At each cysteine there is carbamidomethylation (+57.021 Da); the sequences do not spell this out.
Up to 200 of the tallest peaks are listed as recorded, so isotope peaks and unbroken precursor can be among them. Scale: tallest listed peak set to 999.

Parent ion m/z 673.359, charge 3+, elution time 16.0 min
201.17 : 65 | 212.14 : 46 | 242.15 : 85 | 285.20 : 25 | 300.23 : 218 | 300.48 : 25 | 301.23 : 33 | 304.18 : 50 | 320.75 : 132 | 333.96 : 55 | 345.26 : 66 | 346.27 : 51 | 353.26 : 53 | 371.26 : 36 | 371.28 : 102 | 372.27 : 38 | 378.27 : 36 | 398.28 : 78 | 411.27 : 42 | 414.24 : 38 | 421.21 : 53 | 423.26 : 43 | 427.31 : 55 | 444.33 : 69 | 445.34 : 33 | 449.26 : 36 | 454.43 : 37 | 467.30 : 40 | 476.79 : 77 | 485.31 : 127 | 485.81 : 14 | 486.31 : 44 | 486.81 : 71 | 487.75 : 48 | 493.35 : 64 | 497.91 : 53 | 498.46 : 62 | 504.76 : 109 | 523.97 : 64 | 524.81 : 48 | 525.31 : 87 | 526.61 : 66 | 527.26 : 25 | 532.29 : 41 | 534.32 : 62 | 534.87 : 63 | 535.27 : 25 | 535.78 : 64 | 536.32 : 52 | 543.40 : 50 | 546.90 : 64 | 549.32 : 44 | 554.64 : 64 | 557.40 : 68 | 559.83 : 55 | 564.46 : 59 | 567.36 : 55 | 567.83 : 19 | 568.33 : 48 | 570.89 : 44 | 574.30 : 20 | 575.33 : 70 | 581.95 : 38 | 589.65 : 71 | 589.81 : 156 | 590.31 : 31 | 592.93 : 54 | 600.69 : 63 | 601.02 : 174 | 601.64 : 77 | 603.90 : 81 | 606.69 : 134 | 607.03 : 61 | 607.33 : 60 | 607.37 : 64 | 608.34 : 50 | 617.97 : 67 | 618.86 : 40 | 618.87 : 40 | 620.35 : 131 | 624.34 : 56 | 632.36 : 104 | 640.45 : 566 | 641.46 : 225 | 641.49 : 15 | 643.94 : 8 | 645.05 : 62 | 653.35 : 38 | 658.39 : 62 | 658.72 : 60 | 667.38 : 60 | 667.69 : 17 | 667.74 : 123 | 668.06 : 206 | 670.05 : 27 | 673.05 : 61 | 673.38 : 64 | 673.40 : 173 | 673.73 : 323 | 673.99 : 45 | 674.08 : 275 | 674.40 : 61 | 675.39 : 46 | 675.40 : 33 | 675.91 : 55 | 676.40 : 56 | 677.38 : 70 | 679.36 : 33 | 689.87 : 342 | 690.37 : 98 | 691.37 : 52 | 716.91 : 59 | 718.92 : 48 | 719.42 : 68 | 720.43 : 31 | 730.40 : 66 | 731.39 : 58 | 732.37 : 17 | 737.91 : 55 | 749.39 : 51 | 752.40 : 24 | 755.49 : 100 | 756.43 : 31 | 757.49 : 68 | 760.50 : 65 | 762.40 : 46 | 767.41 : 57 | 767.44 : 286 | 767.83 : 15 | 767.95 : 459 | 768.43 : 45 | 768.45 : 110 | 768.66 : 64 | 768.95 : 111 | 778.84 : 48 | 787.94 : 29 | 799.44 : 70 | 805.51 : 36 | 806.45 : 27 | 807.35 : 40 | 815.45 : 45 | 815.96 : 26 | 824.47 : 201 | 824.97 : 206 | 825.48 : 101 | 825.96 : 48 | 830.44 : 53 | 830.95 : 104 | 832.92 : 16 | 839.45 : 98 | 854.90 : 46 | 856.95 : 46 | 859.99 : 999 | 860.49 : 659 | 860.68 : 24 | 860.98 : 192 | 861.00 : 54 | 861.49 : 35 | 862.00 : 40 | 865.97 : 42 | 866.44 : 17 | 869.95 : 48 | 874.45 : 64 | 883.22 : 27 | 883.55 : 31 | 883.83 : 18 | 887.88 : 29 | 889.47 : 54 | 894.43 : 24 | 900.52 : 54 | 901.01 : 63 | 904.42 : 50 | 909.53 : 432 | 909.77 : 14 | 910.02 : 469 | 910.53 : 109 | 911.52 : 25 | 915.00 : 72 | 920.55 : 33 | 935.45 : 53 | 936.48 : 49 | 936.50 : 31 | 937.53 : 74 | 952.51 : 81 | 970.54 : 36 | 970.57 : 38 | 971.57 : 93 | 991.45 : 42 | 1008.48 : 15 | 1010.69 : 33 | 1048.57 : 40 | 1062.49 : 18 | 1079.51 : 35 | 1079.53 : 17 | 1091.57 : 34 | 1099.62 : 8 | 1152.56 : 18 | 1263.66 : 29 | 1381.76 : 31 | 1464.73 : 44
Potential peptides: {"SLVANPSHLESQDPVVLGR": 0.99}
Chemical formula: C87H144N26O29 | Matched intensity: 29% | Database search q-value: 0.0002 | Protein match: 2-oxoglutarate dehydrogenase, mitochondrial (KGD1, P20967) | Protein positions: 363-381 | Measured neutral mass: 2017.055 Da | Cleavage: one end was not made by the enzyme | Order not fixed by the main ion series: S1-L2, P6-L9, L17-R19
Fragment ions:
ion	m/z
y3	345.26
y4	444.33
y5	543.40
y6	640.45
y6 2+	320.75
y7	755.49
y8	883.55
y9	970.57
y10	1099.62
y14 2+	767.44
y15 2+	824.47
y16 2+	859.99
y17 2+	909.53
b2	201.17
b3	300.23
b4	371.28
b5	485.31
b10	1048.57
b12	1263.66
b12 2+	632.36
b13 2+	689.87
y9-H2O	952.51
y11 2+ or y17 3+	606.69
prec-H2O 3+	667.74
y6 isotope	641.46
y7 isotope	756.43

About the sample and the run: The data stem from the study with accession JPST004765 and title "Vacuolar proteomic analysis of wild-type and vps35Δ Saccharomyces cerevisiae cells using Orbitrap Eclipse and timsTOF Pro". Taxonomy: Saccharomyces cerevisiae. Experimental condition: strain: BY4741; material: isolated vacuoles; genotype: wild type; time: stationary phase. The sample was digested using trypsin. Low-resolution MS/MS; allow 0.5 m/z on fragment masses.